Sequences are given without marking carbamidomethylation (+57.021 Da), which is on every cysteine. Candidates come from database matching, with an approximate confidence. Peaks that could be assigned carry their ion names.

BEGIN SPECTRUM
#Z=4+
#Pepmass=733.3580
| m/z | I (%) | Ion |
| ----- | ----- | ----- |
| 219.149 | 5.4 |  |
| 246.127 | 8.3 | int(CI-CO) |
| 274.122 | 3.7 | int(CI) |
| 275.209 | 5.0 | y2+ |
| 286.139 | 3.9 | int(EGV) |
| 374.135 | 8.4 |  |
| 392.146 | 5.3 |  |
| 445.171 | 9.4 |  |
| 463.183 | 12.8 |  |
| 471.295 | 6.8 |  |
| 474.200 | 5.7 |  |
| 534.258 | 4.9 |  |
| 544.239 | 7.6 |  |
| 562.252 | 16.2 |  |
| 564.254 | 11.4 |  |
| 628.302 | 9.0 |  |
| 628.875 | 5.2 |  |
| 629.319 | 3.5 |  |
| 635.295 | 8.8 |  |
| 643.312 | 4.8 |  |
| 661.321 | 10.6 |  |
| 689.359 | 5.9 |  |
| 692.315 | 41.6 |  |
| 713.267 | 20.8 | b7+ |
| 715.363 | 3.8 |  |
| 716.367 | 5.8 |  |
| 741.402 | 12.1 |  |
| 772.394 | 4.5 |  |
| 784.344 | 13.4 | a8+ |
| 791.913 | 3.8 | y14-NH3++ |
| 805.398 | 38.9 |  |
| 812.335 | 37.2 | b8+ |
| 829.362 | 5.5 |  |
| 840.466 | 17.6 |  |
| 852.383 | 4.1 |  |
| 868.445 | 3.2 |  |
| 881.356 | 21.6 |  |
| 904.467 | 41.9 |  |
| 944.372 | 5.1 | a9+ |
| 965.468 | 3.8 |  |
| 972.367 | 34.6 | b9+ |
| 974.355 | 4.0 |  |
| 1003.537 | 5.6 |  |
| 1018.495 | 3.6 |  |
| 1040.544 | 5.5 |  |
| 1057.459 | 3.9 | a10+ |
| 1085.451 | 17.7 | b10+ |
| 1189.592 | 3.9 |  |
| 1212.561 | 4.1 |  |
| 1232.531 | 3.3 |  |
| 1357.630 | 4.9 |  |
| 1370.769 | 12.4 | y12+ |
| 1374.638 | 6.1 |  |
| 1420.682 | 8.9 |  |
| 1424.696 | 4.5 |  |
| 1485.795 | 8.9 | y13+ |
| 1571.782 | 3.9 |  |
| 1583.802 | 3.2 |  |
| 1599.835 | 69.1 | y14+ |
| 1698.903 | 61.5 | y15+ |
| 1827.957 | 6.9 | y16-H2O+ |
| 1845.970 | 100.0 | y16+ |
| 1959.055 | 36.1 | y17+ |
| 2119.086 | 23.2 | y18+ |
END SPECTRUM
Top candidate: TAHGCEGVCIFVNDDGSRPVLEELKK
Est. probability: 90%
PTMs: only the fixed ones; Precursor error: -1.1 ppm; Bond coverage: 9 of 25; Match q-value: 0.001

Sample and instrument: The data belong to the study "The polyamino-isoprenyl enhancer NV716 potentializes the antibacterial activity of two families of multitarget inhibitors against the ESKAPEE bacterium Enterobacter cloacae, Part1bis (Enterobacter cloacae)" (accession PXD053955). The sample was sourced from Enterobacter cloacae. Sample details: strain: ATCC 23355; material: cell lysate; extract: streptavidin enrichment of click-labelled proteins. The sample was digested using trypsin. The measurements were made on Q Exactive Plus. Processing: isotope clusters collapsed and converted to charge 1; other peaks left as measured.